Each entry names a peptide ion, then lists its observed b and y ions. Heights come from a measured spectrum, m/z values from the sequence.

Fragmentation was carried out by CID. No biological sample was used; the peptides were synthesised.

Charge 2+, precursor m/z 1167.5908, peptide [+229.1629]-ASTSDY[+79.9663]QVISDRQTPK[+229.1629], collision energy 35
376.276: 13 = y1
388.239: 3 = b2
473.328: 32 = y2
489.287: 6 = b3
574.376: 2 = y3
576.319: 4 = b4
587.343: 3 = y8 2+
636.877: 2 = y9 2+
691.346: 51 = b5
700.907: 3 = y10 2+
702.435: 5 = y4
816.877: 3 = b12 2+
822.421: 6 = y11 2+
858.536: 100 = y5
879.935: 6 = y12 2+
880.906: 3 = b13 2+
923.451: 11 = y13 2+
931.430: 6 = b14 2+
934.376: 6 = b6
973.563: 7 = y6
979.957: 7 = b15 2+
1017.491: 6 = y15 2+
1060.595: 73 = y7
1062.434: 27 = b7
1173.679: 8 = y8
1272.747: 7 = y9
1274.587: 24 = b9
1361.619: 3 = b10
1400.806: 4 = y10
1476.646: 48 = b11
1632.747: 6 = b12
1643.836: 22 = y11
1758.863: 2 = y12
1760.805: 7 = b13
1845.895: 7 = y13
1861.853: 2 = b14
1946.942: 2 = y14

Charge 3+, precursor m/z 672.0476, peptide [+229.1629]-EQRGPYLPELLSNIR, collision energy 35
288.203: 2 = y2
322.190: 14 = b3 2+
350.701: 7 = b4 2+
358.227: 2 = y6 2+
359.213: 19 = b1
399.227: 3 = b5 2+
402.246: 3 = y3
471.274: 27 = y8 2+
480.759: 33 = b6 2+
487.271: 5 = b2
489.278: 20 = y4
527.816: 2 = y9 2+
537.301: 61 = b7 2+
585.827: 9 = b8 2+
602.362: 27 = y5
609.348: 1 = y10 2+
643.372: 11 = b3
650.348: 88 = b9 2+
657.874: 17 = y11 2+
700.394: 3 = b4
706.890: 58 = b10 2+
715.446: 49 = y6
763.432: 44 = b11 2+
764.436: 7 = y13 2+
806.948: 22 = b12 2+
828.465: 70 = y14 2+
844.489: 16 = y7
863.970: 85 = b13 2+
920.512: 14 = b14 2+
941.541: 100 = y8
960.510: 4 = b6
1054.625: 8 = y9
1073.594: 20 = b7
1217.689: 2 = y10
1299.689: 2 = b9
1314.742: 4 = y11
1371.763: 11 = y12

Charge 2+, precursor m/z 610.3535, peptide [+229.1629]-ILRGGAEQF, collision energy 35
294.145: 3 = y2
343.254: 11 = b1
363.745: 3 = b5 2+
399.263: 7 = b6 2+
456.338: 8 = b2
463.785: 95 = b7 2+
527.814: 100 = b8 2+
726.482: 1 = b5
764.369: 5 = y7
797.519: 5 = b6
877.453: 25 = y8
926.562: 16 = b7
1054.621: 5 = b8

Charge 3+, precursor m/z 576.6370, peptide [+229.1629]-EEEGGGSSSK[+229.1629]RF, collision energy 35
359.213: 5 = b1
427.258: 2 = y5 2+
470.774: 1 = y6 2+
488.255: 8 = b2
499.285: 2 = y7 2+
527.796: 100 = y8 2+
556.307: 16 = y9 2+
617.298: 12 = b3
620.828: 9 = y10 2+
674.319: 2 = b4
685.349: 7 = y11 2+
703.862: 9 = b10 2+
731.341: 4 = b5
788.362: 18 = b6
875.394: 2 = b7

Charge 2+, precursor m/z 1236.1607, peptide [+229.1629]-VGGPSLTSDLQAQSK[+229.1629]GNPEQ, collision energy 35
386.260: 2 = b2
443.282: 3 = b3
627.366: 4 = b5
740.450: 7 = b6
815.915: 2 = y13 2+
841.498: 6 = b7
901.494: 5 = y6
928.530: 4 = b8
964.546: 16 = b15 2+
988.526: 13 = y7
993.057: 13 = b16 2+
1015.024: 2 = y17 2+
1043.557: 55 = b9
1050.078: 100 = b17 2+
1072.045: 3 = y19 2+
1098.605: 5 = b18 2+
1116.585: 6 = y8
1156.641: 6 = b10
1163.126: 48 = b19 2+
1187.622: 11 = y9
1284.700: 9 = b11
1315.680: 6 = y10
1355.737: 7 = b12
1428.764: 28 = y11
1483.795: 10 = b13
1543.791: 3 = y12
1570.827: 2 = b14
1630.823: 6 = y13
1731.871: 6 = y14
1844.955: 1 = y15

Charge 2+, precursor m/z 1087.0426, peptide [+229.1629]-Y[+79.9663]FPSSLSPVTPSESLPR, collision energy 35
385.256: 3 = y3
472.288: 28 = y4
473.200: 36 = b1
601.330: 6 = y5
620.268: 36 = b2
688.362: 5 = y6
717.321: 3 = b3
785.415: 100 = y7
804.353: 7 = b4
850.946: 3 = y16 2+
886.463: 55 = y8
891.385: 3 = b5
985.531: 10 = y9
1004.469: 10 = b6
1082.584: 1 = y10
1091.501: 6 = b7
1169.616: 66 = y11
1188.554: 3 = b8
1282.700: 18 = y12
1287.622: 37 = b9
1369.732: 18 = y13
1388.670: 3 = b10
1456.764: 6 = y14
1485.723: 1 = b11
1553.817: 57 = y15
1572.755: 2 = b12
1700.885: 20 = y16
1701.797: 17 = b13
1788.829: 1 = b14
1901.914: 4 = b15
1998.966: 3 = b16

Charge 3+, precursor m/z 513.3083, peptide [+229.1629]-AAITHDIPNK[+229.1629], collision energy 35
294.189: 9 = y3 2+
362.221: 3 = b5 2+
376.276: 3 = y1
476.277: 3 = b7 2+
476.774: 100 = y6 2+
485.328: 2 = b3
490.319: 4 = y2
586.376: 7 = b4
587.371: 79 = y3
700.456: 4 = y4
815.482: 2 = y5
838.462: 2 = b6
951.546: 2 = b7
952.541: 1 = y6

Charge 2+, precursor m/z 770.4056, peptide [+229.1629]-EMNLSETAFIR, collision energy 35
288.203: 4 = y2
359.213: 51 = b1
435.271: 8 = y3
490.253: 30 = b2
506.309: 10 = y4
591.303: 2 = y10 2+
604.296: 56 = b3
607.356: 100 = y5
717.380: 72 = b4
736.399: 16 = y6
804.412: 35 = b5
823.431: 50 = y7
933.455: 82 = b6
936.515: 33 = y8
1034.503: 27 = b7
1050.558: 51 = y9
1105.540: 47 = b8
1181.598: 73 = y10
1252.608: 55 = b9
1365.692: 40 = b10

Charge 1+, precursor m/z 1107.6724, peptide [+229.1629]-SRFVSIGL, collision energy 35
317.202: 2 = b1
473.303: 44 = b2
620.372: 22 = b3
719.440: 37 = b4
791.477: 26 = y7
806.472: 31 = b5
919.556: 50 = b6
976.578: 100 = b7

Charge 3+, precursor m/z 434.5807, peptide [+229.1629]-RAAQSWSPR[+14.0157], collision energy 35
143.597: 3 = y2 2+
187.113: 4 = y3 2+
189.135: 28 = y1
193.639: 13 = b1 2+
229.158: 8 = b2 2+
264.676: 11 = b3 2+
280.153: 3 = y4 2+
286.187: 36 = y2
323.669: 7 = y5 2+
328.706: 28 = b4 2+
372.222: 14 = b5 2+
373.219: 69 = y3
386.271: 8 = b1
387.698: 10 = y6 2+
423.217: 48 = y7 2+
457.308: 9 = b2
458.735: 7 = y8 2+
465.261: 19 = b6 2+
508.777: 100 = b7 2+
528.346: 22 = b3
557.304: 33 = b8 2+
559.299: 46 = y4
646.331: 45 = y5
656.404: 6 = b4
743.436: 3 = b5
774.389: 3 = y6
845.426: 4 = y7
916.464: 2 = y8
929.515: 2 = b6
1016.547: 2 = b7

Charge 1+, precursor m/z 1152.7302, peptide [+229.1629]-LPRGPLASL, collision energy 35
343.254: 28 = b1
440.307: 3 = b2
500.308: 4 = y5
557.329: 12 = y6
596.408: 73 = b3
653.430: 22 = b4
713.430: 4 = y7
750.482: 15 = b5
810.483: 100 = y8
863.566: 15 = b6
934.604: 31 = b7
1021.636: 62 = b8

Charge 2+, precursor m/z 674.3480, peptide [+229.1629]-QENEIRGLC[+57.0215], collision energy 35
253.131: 2 = y4 2+
292.133: 2 = y2
349.154: 2 = y3
358.229: 18 = b1
374.195: 2 = y6 2+
487.271: 32 = b2
495.737: 1 = y8 2+
500.275: 39 = b6 2+
505.255: 8 = y4
528.785: 23 = b7 2+
585.327: 64 = b8 2+
601.314: 31 = b3
618.339: 100 = y5
730.357: 90 = b4
747.382: 5 = y6
843.441: 25 = b5
861.425: 34 = y7
990.467: 23 = y8
999.542: 2 = b6
1056.564: 2 = b7
1169.648: 3 = b8

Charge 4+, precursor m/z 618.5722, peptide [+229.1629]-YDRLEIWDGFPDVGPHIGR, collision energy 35
212.791: 2 = y6 3+
232.140: 3 = y2
241.645: 4 = y4 2+
290.172: 10 = y5 2+
318.682: 8 = y6 2+
345.224: 6 = y3
365.530: 2 = y10 3+
368.217: 47 = y7 2+
384.537: 2 = y11 3+
389.226: 1 = b4 2+
453.748: 3 = b5 2+
474.257: 13 = y9 2+
482.283: 8 = y4
508.260: 2 = b2
510.290: 2 = b6 2+
522.600: 1 = y14 3+
547.791: 10 = y10 2+
565.614: 6 = y15 3+
576.301: 5 = y11 2+
579.336: 11 = y5
603.329: 12 = b7 2+
633.815: 4 = y12 2+
636.358: 10 = y6
655.343: 2 = y17 3+
660.843: 11 = b8 2+
664.362: 1 = b3
689.354: 16 = b9 2+
693.685: 2 = y18 3+
709.688: 4 = b16 3+
726.855: 6 = y13 2+
735.426: 6 = y7
747.383: 5 = b17 3+
762.888: 33 = b10 2+
766.390: 2 = b18 3+
777.446: 1 = b4
783.397: 2 = y14 2+
847.918: 2 = y15 2+
850.453: 3 = y8
868.928: 100 = b12 2+
906.488: 1 = b5
918.462: 5 = b13 2+
947.506: 7 = y9

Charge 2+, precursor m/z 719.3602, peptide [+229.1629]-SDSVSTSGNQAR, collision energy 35
246.156: 2 = y2
317.202: 9 = b1
374.215: 2 = y3
410.699: 2 = y8 2+
432.229: 83 = b2
488.258: 2 = y4
519.261: 24 = b3
545.279: 10 = y5
561.263: 1 = y11 2+
618.330: 38 = b4
632.311: 17 = y6
705.362: 19 = b5
733.359: 9 = y7
806.409: 12 = b6
820.391: 38 = y8
893.441: 9 = b7
919.459: 14 = y9
950.463: 7 = b8
1006.491: 100 = y10
1064.506: 12 = b9
1121.518: 13 = y11
1192.564: 10 = b10
1263.601: 15 = b11